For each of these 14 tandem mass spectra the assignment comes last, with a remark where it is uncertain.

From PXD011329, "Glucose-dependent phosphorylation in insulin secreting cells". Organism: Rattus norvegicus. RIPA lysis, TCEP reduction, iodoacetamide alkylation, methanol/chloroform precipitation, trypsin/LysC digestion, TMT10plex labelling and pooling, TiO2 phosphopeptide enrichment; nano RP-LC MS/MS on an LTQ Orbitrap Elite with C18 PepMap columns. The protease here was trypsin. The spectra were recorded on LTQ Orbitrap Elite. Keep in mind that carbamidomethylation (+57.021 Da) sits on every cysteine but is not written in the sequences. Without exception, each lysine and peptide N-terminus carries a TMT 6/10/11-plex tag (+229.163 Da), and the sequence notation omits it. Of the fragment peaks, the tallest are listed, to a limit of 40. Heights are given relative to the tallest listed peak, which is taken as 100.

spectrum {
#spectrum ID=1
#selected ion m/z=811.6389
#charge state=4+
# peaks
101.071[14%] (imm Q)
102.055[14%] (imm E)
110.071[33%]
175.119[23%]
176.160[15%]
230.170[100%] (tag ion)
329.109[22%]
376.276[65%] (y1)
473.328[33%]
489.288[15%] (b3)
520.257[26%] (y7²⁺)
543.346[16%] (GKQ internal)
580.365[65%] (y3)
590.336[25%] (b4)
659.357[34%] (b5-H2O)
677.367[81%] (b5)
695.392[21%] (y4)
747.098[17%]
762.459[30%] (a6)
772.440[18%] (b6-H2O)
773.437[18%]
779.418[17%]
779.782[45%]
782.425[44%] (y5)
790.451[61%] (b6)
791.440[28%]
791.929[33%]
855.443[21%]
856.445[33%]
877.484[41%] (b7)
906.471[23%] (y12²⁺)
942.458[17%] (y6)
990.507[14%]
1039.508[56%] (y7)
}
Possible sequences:
1. ASTTSLSGS(ph)DSETEGKQPCSDGFK: tentative
2. ASTTSLSGSDS(ph)ETEGKQPCSDGFK: tentative
The peaks do not settle the modification site.
Organism: Rattus norvegicus

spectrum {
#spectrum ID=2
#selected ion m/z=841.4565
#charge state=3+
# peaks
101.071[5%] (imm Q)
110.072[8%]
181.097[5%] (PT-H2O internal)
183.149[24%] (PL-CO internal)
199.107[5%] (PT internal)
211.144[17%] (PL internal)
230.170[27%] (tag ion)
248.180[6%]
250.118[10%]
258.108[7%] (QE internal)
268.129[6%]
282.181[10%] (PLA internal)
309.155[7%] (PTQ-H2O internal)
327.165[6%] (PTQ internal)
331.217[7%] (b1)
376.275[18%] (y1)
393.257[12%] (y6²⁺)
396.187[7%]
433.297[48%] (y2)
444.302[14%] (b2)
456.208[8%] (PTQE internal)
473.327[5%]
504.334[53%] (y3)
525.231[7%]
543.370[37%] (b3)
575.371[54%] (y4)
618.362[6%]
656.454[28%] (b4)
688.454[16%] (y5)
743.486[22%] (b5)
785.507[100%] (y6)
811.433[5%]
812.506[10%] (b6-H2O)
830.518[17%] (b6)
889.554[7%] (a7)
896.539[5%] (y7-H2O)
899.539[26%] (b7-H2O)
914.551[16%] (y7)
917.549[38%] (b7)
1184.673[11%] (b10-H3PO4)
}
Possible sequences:
1. TLVLSSSPTS(ph)PTQEPLAAGK: fairly confident
2. TLVLSSSPT(ph)SPTQEPLAAGK: doubtful
The peaks do not settle the modification site.
PTMs: phosphorylation on S10 | Matched intensity: 92% | Backbone bonds with an ion: 14 of 19 | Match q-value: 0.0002 | Organism: Rattus norvegicus

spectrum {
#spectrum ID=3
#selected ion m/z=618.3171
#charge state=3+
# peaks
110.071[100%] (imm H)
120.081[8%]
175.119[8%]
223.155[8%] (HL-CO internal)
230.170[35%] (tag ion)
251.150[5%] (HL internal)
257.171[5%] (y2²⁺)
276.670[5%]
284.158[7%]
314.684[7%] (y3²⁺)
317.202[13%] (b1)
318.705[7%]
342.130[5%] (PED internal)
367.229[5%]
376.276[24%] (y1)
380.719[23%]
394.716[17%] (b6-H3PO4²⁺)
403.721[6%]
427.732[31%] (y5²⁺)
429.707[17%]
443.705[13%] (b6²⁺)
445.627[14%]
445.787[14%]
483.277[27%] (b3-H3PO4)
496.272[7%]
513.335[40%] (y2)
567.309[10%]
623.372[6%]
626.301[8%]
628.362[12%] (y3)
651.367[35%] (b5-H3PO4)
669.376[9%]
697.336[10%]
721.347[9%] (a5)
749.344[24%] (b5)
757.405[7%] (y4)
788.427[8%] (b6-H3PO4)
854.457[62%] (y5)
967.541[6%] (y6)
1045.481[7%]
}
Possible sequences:
1. SPS(ph)PAHLPEDHK: confident
PTMs: phosphorylation on S3 | Matched intensity: 74% | Backbone bonds with an ion: 8 of 11 | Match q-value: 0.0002 | Organism: Rattus norvegicus

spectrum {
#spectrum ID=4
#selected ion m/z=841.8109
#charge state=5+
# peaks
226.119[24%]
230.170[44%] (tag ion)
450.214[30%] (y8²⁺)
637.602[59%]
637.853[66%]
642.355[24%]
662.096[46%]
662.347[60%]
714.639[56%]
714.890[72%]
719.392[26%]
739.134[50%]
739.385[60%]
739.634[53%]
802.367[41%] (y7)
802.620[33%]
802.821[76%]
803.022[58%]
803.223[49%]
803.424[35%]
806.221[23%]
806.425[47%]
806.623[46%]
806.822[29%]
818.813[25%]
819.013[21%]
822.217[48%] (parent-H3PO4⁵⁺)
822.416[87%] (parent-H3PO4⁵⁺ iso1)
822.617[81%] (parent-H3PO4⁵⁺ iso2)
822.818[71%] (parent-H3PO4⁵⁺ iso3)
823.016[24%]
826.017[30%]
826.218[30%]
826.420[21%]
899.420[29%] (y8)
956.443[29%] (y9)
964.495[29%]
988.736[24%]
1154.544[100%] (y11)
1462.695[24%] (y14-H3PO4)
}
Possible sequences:
1. QS(ph)SFKDDQDKPEKDPQT(ph)PTGPPEEGSQR: tentative
2. QSS(ph)FKDDQDKPEKDPQT(ph)PTGPPEEGSQR: doubtful
The peaks do not settle the modification site.

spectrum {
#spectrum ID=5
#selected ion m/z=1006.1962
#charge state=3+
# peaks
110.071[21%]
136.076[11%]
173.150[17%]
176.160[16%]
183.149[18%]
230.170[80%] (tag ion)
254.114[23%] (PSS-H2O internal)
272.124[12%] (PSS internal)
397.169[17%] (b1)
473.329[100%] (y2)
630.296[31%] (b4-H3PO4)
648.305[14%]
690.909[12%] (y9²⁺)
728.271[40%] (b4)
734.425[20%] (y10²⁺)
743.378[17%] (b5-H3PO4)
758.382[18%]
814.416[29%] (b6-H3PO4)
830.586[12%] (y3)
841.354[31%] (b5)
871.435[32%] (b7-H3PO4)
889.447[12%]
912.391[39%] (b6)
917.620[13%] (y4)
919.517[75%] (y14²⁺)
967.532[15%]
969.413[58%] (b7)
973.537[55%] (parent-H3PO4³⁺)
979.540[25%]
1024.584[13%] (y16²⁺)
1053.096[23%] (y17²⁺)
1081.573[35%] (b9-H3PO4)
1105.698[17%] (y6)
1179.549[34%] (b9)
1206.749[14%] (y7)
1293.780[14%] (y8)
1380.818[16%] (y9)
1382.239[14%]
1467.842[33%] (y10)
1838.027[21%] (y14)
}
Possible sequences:
1. S(ph)SEDLAGPLPSSVSSSTTSSKPK: leaning
2. SS(ph)EDLAGPLPSSVSSSTTSSKPK: doubtful
The peaks do not settle the modification site.

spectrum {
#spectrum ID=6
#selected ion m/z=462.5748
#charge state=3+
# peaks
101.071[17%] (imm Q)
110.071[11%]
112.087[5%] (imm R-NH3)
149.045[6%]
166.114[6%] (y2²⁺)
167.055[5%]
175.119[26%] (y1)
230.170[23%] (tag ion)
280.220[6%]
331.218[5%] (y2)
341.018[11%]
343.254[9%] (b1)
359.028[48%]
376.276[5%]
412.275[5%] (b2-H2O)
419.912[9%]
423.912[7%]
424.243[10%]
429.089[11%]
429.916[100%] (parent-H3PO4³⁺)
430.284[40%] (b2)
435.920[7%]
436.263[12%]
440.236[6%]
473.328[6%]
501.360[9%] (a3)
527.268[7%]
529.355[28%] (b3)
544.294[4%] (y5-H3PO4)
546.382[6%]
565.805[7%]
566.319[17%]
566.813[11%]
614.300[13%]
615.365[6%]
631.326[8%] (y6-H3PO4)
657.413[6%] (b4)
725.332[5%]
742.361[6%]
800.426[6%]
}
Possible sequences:
1. LSVQSSGS(ph)RR: tentative
2. LSVQSS(ph)GSRR: doubtful
3. LSVQS(ph)SGSRR: doubtful
The peaks do not settle the modification site.

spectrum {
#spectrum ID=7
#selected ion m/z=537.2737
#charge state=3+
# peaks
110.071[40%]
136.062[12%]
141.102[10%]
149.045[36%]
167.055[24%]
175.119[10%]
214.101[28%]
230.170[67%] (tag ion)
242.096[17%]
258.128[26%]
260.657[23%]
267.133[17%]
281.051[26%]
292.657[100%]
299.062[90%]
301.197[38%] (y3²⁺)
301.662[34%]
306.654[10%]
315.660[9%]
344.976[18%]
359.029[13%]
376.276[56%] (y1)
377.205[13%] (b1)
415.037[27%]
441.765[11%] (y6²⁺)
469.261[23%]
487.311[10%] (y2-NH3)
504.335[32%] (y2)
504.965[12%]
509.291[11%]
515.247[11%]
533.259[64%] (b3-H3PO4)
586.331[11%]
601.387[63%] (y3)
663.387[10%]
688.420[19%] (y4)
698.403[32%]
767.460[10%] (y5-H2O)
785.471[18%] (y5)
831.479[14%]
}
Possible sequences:
1. M(ox)SS(ph)PPPSPQK: leaning
2. M(ox)S(ph)SPPPSPQK: doubtful
The peaks do not settle the modification site.
Organism: Rattus norvegicus

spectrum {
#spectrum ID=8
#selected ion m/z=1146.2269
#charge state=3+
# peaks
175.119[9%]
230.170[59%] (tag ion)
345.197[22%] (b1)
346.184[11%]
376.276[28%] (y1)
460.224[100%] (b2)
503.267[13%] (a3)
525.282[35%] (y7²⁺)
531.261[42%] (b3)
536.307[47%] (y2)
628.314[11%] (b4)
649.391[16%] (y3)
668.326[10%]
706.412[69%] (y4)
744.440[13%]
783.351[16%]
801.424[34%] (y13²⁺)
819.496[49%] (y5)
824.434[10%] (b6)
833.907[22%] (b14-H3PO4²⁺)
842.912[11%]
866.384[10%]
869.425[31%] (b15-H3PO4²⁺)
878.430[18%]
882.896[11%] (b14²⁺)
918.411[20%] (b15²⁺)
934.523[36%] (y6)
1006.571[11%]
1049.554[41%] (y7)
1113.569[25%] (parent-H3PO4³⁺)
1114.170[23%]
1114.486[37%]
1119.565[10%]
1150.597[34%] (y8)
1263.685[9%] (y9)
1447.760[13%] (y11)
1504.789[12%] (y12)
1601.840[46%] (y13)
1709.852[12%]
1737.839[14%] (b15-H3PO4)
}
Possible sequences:
1. DDAPPVRS(ph)PTSCTAAPGPSLTDDIGLCK: leaning
2. DDAPPVRSPTS(ph)CTAAPGPSLTDDIGLCK: doubtful
3. DDAPPVRSPT(ph)SCTAAPGPSLTDDIGLCK: doubtful
4. DDAPPVRSPTSCT(ph)AAPGPSLTDDIGLCK: doubtful
The peaks do not settle the modification site.

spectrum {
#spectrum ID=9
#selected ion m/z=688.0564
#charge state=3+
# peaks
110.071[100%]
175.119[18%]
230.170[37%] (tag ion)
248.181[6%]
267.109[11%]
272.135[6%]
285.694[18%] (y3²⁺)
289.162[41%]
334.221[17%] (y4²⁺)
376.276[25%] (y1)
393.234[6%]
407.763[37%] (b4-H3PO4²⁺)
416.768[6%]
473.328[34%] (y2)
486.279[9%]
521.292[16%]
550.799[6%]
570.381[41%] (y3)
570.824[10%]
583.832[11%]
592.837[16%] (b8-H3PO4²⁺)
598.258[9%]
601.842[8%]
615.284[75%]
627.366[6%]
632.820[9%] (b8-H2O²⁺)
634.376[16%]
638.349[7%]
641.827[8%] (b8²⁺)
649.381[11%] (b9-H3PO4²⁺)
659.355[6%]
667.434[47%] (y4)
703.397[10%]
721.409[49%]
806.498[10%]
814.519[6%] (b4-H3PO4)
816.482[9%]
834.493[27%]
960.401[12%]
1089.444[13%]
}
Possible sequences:
1. KGTS(ph)PGSELPPPK: fairly confident
2. KGT(ph)SPGSELPPPK: doubtful
The peaks do not settle the modification site.
PTMs: phosphorylation on S4 | Matched intensity: 38% | Backbone bonds with an ion: 5 of 12

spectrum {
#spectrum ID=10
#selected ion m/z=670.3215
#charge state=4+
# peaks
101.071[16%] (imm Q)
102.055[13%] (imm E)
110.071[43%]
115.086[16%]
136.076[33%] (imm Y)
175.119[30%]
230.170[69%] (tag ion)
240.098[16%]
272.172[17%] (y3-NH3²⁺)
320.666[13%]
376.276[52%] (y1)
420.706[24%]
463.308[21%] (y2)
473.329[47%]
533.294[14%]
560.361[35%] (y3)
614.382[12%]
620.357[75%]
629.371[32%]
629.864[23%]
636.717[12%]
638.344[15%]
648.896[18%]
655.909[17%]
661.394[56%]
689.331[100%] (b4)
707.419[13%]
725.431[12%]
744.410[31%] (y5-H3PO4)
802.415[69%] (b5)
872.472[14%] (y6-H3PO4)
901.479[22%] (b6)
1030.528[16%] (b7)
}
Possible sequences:
1. TQDDLVEQNSSYVQDS(ph)PSK: confident
PTMs: phosphorylation on S16 | Matched intensity: 51% | Backbone bonds with an ion: 7 of 18 | Organism: Rattus norvegicus

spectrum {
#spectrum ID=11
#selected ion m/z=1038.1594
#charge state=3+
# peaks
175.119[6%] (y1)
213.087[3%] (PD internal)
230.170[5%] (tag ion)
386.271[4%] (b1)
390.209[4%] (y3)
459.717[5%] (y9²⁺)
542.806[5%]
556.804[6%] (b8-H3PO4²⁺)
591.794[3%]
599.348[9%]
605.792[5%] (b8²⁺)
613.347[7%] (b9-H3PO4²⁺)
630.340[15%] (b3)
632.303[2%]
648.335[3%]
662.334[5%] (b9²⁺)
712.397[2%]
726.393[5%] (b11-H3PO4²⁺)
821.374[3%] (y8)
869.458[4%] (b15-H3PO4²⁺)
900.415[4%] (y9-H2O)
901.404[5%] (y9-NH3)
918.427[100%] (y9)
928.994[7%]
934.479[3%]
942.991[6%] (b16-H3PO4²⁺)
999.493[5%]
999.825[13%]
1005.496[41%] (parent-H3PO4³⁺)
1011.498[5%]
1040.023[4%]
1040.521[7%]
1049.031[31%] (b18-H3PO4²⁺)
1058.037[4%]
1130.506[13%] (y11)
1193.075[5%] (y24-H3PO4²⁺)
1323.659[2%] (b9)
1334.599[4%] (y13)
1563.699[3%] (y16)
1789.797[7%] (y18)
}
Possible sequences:
1. REDSRGS(ph)LIPEGATGFPDPGSTGENTR: tentative
2. REDS(ph)RGSLIPEGATGFPDPGSTGENTR: tentative
The peaks do not settle the modification site.
Organism: Rattus norvegicus

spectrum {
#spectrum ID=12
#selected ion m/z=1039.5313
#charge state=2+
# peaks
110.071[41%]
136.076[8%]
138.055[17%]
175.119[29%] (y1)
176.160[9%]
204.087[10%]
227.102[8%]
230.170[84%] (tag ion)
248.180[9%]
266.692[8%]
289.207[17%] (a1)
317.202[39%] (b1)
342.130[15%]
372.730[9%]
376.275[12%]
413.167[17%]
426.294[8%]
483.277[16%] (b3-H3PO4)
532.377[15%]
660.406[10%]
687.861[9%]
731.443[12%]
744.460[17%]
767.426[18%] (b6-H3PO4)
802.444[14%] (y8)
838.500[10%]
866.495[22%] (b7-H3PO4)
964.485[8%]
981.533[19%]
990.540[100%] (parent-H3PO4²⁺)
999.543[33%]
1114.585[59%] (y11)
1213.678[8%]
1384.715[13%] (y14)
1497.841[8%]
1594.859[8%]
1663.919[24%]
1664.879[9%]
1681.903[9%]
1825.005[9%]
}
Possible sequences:
1. SPS(ph)LGNVPNTPASTISAR: leaning
2. S(ph)PSLGNVPNTPASTISAR: doubtful
The peaks do not settle the modification site.

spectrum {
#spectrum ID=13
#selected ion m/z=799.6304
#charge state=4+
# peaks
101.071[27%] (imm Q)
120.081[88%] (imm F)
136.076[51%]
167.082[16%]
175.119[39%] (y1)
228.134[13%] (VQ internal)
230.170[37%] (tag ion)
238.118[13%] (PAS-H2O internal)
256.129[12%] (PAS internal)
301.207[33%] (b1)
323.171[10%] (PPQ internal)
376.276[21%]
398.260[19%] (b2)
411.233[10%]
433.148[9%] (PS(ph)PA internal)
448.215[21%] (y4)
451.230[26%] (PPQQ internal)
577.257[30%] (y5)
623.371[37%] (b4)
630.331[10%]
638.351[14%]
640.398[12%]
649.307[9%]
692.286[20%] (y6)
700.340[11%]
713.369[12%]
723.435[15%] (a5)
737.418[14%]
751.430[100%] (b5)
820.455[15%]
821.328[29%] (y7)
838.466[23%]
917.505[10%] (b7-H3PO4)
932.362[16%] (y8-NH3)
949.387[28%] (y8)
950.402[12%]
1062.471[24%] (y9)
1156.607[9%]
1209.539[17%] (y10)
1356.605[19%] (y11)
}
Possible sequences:
1. APPQQPS(ph)PASSPSAVQFFLQEDEGTDR: leaning
2. APPQQPSPASS(ph)PSAVQFFLQEDEGTDR: doubtful
3. APPQQPSPAS(ph)SPSAVQFFLQEDEGTDR: doubtful
The peaks do not settle the modification site.

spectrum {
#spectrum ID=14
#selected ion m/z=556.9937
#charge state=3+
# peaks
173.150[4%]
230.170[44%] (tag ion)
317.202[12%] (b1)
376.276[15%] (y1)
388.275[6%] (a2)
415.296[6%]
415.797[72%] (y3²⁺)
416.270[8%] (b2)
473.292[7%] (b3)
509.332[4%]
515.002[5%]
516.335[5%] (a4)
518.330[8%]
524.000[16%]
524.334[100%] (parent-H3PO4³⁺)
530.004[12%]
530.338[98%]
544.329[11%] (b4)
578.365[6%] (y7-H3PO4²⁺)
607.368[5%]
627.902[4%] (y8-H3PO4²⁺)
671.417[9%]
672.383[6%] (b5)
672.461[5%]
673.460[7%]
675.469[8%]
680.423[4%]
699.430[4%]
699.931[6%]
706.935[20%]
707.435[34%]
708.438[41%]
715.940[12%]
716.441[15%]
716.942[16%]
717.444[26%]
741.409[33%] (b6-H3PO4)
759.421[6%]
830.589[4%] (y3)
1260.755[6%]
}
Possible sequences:
1. SVGAQS(ph)PKK: fairly confident
PTMs: phosphorylation on S6 | Matched intensity: 47% | Backbone bonds with an ion: 7 of 8 | Organism: Rattus norvegicus